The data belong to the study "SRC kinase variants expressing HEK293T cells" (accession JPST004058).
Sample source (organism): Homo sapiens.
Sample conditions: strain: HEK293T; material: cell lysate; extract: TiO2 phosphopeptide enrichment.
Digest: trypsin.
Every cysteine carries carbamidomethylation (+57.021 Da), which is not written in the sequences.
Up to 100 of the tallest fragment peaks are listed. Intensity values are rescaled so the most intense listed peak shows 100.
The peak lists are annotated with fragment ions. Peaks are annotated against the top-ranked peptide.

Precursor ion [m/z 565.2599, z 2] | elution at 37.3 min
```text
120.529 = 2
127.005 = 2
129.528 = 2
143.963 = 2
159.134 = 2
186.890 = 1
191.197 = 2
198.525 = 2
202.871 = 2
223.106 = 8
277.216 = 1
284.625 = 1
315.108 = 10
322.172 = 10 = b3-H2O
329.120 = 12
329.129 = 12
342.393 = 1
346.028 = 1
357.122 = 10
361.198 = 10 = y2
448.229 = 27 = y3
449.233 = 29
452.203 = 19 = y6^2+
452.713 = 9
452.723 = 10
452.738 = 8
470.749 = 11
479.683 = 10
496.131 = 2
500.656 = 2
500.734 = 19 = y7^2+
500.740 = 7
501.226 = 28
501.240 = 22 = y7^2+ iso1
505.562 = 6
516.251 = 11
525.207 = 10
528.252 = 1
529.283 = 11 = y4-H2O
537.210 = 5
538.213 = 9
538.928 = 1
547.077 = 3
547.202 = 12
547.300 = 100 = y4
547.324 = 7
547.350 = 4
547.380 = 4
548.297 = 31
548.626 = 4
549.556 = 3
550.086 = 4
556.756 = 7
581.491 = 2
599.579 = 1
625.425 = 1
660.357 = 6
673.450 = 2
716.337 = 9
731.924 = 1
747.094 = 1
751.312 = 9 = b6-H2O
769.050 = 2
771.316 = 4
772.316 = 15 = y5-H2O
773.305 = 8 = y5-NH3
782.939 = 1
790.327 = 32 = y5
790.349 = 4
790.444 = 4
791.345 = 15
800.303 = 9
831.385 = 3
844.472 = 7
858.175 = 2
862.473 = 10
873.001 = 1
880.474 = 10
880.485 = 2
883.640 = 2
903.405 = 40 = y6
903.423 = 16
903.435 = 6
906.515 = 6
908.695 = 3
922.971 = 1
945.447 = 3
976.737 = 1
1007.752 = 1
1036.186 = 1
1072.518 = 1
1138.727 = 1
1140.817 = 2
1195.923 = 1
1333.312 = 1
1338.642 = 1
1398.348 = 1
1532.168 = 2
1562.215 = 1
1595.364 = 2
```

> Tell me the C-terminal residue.
Arginine [R].

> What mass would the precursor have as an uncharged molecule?
1128.505 Da, from (m/z − 1.00728) × 2.

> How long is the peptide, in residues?
Length: 8 residues.

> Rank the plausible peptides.
EPLY(ph)VSWR
Confidence: 99%
Other candidates: nothing close

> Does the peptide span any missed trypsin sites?
No.

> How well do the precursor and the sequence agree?
The calculated m/z equals 565.2575; accordingly, the error equals +4.2 ppm.

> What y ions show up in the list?
y2, y3, y4, y5, y6 and y7.